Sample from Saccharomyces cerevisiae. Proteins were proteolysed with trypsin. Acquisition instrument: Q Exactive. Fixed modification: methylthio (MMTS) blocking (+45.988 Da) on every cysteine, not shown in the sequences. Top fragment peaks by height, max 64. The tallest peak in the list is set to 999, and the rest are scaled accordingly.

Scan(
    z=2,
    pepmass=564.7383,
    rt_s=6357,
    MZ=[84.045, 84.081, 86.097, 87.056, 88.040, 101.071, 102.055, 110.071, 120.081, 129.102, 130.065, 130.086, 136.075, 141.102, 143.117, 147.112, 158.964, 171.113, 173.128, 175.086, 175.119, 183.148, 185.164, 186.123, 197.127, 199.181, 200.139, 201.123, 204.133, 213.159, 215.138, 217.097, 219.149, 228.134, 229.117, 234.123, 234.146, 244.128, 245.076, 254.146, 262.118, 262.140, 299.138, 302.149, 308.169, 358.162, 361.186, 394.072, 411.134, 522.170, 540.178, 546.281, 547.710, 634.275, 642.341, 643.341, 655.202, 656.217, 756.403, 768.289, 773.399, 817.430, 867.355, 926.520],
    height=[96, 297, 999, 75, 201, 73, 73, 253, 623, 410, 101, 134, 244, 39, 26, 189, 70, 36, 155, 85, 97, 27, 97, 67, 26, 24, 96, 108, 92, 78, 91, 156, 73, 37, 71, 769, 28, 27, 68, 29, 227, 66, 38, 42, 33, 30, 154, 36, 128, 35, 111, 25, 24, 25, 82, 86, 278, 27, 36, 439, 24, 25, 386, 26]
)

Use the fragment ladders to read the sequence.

A precursor at m/z 564.7383 with charge 2+ means a neutral mass of 1127.462 Da.

y series, C-terminal residue first, counted from water plus a proton (19.018):
y1 147.112: +128.094 = K
y2 262.140: +115.028 = D
y3 411.134: +148.994 = C(+45.99)
y4 540.178: +129.044 = E
y5 655.202: +115.024 = D
y6 768.289: +113.087 = L/I
Subtracting the last y ion from MH+: 360.18 = a gap of unknown composition

b ions, from the N-terminus, starting at a proton (1.007):
b2 262.118: +261.111 = a gap that fits F + N (order open)
b3 361.186: +99.068 = V

The steps fix {261.111}VLDECDK, where a mass stands for residues that they leave open. Read L as L or I.

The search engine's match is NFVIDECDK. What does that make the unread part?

Gap 261.111 -> NF (261.111)
The peptide's calculated mass is 1127.463 Da.

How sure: very high
Peaks accounted for: 147.112 (y1), 262.140 (y2), 411.134 (y3), 540.178 (y4), 655.202 (y5), 768.289 (y6), 262.118 (b2), 361.186 (b3), 129.102 (y1-H2O), 130.086 (y1-NH3), 244.128 (y2-H2O), 522.170 (y4-H2O), 87.056 (a1), 234.123 (a2), 185.164 (int. VI-CO), 201.123 (int. ID-CO), 213.159 (int. VI), 229.117 (int. ID), 245.076 (int. DE), 358.162 (int. IDE), 394.072 (int. DEC), 84.045 (Imm-E-H2O), 84.081 (Imm-K-NH3), 86.097 (Imm-L/I), 88.040 (Imm-D), 102.055 (Imm-E), 120.081 (Imm-F)